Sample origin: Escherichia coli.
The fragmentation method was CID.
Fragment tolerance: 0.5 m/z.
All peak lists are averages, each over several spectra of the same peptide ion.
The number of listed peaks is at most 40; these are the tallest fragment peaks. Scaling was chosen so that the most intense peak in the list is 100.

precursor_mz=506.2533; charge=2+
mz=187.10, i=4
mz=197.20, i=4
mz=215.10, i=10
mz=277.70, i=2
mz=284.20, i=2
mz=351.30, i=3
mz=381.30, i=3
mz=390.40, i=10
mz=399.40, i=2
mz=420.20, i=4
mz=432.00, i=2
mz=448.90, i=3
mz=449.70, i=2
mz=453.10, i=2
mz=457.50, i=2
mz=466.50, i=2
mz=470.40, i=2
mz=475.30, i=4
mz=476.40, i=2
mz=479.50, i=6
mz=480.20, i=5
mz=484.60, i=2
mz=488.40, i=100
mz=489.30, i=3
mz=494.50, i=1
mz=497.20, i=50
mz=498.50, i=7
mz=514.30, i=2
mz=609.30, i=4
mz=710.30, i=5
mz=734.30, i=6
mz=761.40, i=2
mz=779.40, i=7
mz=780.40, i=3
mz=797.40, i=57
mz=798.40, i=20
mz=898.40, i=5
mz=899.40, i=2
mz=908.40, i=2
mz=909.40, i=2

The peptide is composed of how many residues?
9 residues long.

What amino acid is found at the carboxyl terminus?
K, lysine.

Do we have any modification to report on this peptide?
The answer is no.

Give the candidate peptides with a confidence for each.
- LTSTEEFGK 0.99

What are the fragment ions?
[(197.20, "b2-H2O"), (215.10, "b2"), (351.30, "y3"), (390.40, "y7-H2O 2+"), (399.40, "y7 2+"), (480.20, "y4"), (497.20, "p-H2O 2+"), (609.30, "y5"), (710.30, "y6"), (779.40, "y7-H2O"), (797.40, "y7"), (798.40, "y7 isotope"), (898.40, "y8"), (899.40, "y8 isotope")]

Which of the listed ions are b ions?
b2.

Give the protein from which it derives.
Multidrug efflux pump subunit AcrB (acrB, P31224), residues 240 to 248.

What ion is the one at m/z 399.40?
mz=399.40; ion=y7 2+; description=the last 7 residues (STEEFGK), charge 2+

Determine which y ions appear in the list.
y3, y4, y5, y6, y7 and y8.